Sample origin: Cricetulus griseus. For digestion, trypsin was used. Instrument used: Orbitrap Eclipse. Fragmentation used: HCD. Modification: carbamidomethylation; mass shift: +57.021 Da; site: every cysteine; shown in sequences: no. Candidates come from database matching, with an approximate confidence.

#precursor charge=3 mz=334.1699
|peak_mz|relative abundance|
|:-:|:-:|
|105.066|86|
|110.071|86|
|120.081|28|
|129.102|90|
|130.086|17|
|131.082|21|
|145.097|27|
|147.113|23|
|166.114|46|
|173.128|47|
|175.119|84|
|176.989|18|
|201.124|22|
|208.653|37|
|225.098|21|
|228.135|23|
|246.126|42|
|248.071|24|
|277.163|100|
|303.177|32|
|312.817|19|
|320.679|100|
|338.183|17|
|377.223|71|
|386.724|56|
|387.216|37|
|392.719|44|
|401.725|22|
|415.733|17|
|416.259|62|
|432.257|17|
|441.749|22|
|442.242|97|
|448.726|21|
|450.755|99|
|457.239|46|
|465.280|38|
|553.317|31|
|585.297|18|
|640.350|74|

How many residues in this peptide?
Residues: 8.

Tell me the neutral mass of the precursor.
The neutral mass is 999.488 Da, from (m/z − 1.00728) × 3.

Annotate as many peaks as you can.
175.12 (y1) | 303.18 (y2) | 416.26 (y3) | 553.32 (y4) | 277.16 (y4²⁺) | 640.35 (y5) | 320.68 (y5²⁺) | 377.22 (y6²⁺) | 457.24 (y7²⁺) | 248.07 (b2) | 448.73 (y7-NH3²⁺) | 173.13 (LS-CO internal) | 201.12 (LS internal) | 225.10 (SH internal) | 338.18 (LSH internal) | 110.07 (imm H)

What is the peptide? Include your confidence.
SCLSHLQR - 0.99

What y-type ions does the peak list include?
y1, y2, y3, y4, y5, y6 and y7.

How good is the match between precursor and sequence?
Error in ppm: -4.1 (calculated m/z 334.1713).

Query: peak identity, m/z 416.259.
Ion: y3. m/z: 416.259. Corresponds to the last 3 residues (LQR), charge 1+.